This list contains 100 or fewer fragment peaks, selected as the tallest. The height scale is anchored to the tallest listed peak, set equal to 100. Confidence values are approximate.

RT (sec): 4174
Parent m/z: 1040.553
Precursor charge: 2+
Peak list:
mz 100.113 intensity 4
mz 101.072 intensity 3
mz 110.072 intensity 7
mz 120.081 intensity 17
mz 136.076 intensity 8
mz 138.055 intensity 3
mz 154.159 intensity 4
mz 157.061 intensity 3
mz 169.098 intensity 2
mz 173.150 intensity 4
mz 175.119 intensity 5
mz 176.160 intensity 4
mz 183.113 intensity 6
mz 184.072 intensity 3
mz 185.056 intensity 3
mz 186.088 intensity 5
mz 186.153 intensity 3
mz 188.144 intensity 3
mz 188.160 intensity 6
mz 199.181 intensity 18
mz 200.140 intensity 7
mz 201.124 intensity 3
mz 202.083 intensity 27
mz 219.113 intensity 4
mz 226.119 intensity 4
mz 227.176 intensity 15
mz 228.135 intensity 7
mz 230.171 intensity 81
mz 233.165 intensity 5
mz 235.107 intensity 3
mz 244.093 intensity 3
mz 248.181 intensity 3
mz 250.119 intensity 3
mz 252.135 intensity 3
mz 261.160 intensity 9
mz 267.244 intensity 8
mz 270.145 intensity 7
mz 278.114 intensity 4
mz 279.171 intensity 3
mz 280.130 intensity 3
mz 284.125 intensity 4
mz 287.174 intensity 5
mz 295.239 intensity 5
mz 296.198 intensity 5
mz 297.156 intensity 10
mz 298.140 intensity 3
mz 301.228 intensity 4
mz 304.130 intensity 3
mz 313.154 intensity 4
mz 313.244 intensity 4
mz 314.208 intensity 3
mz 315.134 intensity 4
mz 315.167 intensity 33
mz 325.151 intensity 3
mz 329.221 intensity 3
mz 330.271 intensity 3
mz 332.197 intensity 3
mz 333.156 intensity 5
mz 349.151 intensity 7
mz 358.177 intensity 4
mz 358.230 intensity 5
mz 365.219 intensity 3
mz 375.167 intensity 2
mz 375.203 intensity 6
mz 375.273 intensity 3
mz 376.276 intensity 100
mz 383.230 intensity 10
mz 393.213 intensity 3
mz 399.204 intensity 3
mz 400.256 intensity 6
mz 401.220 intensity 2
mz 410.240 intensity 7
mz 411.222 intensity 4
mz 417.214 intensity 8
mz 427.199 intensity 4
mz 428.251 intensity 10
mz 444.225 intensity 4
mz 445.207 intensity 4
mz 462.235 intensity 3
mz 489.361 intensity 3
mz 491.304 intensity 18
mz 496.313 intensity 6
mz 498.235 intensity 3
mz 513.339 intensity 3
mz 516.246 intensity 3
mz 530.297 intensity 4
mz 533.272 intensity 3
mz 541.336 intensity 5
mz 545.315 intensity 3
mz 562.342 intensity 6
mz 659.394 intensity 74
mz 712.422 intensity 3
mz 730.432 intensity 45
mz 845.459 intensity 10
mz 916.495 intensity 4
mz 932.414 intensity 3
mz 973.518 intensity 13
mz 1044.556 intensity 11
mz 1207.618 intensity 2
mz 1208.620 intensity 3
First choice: LLSNLFANYAGADAPADK(+229.16), 0.99
PTMs: a TMT 6/10/11-plex tag on K18 | Elemental formula: C91[13C]4H147N22[15N]O29 | Monoisotopic mass: 2079.0840 Da | Matched intensity: 76% | Backbone bonds with an ion: 14 of 17 | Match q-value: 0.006 | Protein match: Myosin-7 (Myh7, Q91Z83) | Organism: Mus musculus | Precursor neutral mass: 2079.091 Da | Order taken from the database: F6-N8
Interpreted peaks:
* 120.081 = immonium F
* 136.076 = immonium Y
* 169.098 = internal AP
* 183.113 = internal LS-18
* 184.072 = internal SN-18
* 186.088 = internal AN
* 199.181 = a2
* 200.140 = internal NL-28
* 201.124 = internal LS
* 202.083 = internal SN
* 219.113 = internal FA
* 227.176 = b2
* 228.135 = internal NL
* 230.171 = intact tag
* 233.165 = internal LF-28
* 235.107 = internal YA
* 244.093 = internal GAD
* 250.119 = internal NY-28
* 261.160 = internal LF
* 278.114 = internal NY
* 284.125 = internal DAP
* 296.198 = b3-18
* 297.156 = internal LSN-18
* 314.208 = b3
* 315.167 = internal LSN
* 332.197 = internal LFA
* 333.156 = internal FAN
* 349.151 = internal ANY
* 375.203 = internal NLF
* 376.276 = y1
* 400.256 = a4
* 410.240 = b4-18
* 411.222 = b4-17
* 428.251 = b4
* 462.235 = internal SNLF
* 491.304 = y2
* 513.339 = a5
* 541.336 = b5
* 545.315 = y3-17
* 562.342 = y3
* 659.394 = y4
* 712.422 = y5-18
* 730.432 = y5
* 845.459 = y6
* 916.495 = y7
* 973.518 = y8
* 1044.556 = y9
* 1207.618 = y10
* 1208.620 = y10 iso1

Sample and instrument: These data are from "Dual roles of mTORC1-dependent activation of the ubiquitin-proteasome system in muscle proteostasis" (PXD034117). The sample originates from Mus musculus. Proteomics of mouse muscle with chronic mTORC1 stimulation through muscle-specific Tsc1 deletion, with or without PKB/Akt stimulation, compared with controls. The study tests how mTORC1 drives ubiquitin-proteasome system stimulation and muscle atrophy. Conditions of this sample: material: skeletal muscle. The peptides come from proteins digested with trypsin. What were the spectra measured on? Q Exactive HF.